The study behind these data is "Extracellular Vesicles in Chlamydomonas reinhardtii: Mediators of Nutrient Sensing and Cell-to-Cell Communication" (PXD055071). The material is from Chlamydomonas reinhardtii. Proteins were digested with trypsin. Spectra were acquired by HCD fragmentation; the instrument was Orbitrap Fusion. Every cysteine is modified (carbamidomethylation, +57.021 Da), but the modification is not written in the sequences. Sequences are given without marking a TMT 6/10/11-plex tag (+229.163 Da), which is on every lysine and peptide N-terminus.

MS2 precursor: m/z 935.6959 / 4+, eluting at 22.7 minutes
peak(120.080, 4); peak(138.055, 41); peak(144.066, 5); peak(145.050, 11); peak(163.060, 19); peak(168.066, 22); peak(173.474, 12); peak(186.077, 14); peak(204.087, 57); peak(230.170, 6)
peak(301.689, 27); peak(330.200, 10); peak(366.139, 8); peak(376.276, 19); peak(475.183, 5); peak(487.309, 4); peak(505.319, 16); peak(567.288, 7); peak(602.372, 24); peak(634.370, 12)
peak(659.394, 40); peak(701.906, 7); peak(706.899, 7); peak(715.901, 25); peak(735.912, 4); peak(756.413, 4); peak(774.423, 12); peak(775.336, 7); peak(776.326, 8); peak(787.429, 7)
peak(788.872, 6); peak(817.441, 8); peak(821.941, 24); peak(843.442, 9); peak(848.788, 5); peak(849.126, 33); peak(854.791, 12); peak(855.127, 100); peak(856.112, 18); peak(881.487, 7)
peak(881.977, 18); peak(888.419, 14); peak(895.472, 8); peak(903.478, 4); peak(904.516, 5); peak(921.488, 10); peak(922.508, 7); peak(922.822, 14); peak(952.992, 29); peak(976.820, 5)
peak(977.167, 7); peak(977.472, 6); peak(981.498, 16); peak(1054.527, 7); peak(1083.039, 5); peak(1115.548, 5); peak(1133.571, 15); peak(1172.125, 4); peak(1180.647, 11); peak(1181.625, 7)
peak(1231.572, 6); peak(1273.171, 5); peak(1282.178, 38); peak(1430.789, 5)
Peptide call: KLN[Glycan:HexNAc2Hex6]YSYPDFDGPEK with an M+1 precursor [probable]
Modifications: an N-glycan of composition HexNAc2Hex6 on N3; Formula: C153[13C]12H255N22[15N]3O71; Calculated monoisotopic mass: 3737.7425 Da; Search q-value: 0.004; Precursor neutral mass: 3738.754 Da (M+1 peak); Residues whose order the peaks leave open: K1-Y6, P7-D8
Marked peaks:
  120.080 Imm-F
  138.055 ox HexNAc fragment
  144.066 ox HexNAc fragment
  168.066 ox HexNAc-2H2O
  186.077 ox HexNAc-H2O
  204.087 ox HexNAc
  230.170 tag ion
  301.689 y3^2+
  330.200 y4^2+
  366.139 ox HexHexNAc
  376.276 y1
  475.183 internal-PDFD
  487.309 y2-H2O
  505.319 y2
  567.288 y8^2+
  602.372 y3
  659.394 y4
  756.413 y5-H2O
  774.423 y5
  787.429 Y0^3+
  855.127 Y1^3+
  903.478 y6-H2O
  921.488 y6
  922.822 Y2^3+
  1115.548 y8-H2O
  1133.571 y8
  1180.647 Y0^2+
  1282.178 Y1^2+